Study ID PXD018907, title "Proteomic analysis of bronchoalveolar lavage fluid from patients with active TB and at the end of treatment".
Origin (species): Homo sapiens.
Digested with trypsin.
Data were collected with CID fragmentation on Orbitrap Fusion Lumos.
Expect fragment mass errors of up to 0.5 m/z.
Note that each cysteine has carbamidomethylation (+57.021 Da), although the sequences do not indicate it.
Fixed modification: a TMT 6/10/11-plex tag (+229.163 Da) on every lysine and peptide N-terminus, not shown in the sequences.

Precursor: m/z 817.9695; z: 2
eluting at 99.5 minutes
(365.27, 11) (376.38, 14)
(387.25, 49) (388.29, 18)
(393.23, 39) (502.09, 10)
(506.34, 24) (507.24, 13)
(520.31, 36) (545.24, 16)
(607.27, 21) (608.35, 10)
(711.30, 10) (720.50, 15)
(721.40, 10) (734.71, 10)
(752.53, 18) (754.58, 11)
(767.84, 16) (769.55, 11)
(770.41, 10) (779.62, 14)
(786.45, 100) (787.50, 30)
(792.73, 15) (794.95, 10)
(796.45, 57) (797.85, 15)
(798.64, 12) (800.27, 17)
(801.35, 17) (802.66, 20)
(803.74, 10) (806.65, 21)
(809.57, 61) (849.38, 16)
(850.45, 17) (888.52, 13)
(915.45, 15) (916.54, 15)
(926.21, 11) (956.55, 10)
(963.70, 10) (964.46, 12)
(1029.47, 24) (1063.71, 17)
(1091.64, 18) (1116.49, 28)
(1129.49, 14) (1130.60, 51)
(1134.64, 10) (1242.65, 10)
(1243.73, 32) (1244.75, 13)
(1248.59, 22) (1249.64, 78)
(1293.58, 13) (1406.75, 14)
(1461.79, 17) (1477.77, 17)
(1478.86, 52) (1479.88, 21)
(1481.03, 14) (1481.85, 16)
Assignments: 387.25 = y3 +LVR | 786.45 = y7 | 915.45 = y8 +E | 1129.49 = y10 +TL | 1242.65 = y11 +L | 393.23 = b1 +Y | 506.34 = b2 +L | 607.27 = b3 +T | 720.50 = b4 +L | 849.38 = b5 +E | 1248.59 = b9 | 365.27 = a1 | 388.29 = y3 M+1 | 608.35 = b3 M+1 | 787.50 = y7 M+1
Interpretation: YLTLENVADLVR
Chance of being right: 99%
Monoisotopic mass: 1633.9242 Da; Error: +0.1 ppm; Cleavages seen: 6 of 11; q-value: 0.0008; Protein: Tripeptidyl-peptidase 1 (TPP1, O14773); Position in protein: 79-90; Species: Homo sapiens; Precursor neutral mass: 1633.924 Da